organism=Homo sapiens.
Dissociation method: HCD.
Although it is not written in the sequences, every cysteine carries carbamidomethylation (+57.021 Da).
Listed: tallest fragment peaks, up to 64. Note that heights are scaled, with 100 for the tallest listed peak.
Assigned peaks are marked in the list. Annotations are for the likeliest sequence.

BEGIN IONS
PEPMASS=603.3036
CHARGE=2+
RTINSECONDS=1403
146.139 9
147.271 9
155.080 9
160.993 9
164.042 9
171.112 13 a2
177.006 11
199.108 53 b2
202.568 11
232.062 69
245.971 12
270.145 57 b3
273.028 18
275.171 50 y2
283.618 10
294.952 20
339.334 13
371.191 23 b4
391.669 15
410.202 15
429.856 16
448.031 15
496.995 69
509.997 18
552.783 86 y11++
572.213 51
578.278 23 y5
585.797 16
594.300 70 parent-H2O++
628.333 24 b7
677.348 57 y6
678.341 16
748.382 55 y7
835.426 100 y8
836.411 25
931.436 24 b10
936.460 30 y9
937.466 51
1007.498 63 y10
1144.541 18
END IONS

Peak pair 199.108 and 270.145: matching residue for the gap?
gap=71.037; residue=alanine (A); residue mass=71.037

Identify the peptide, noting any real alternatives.
#1 TPATSAVTSDQK (99%)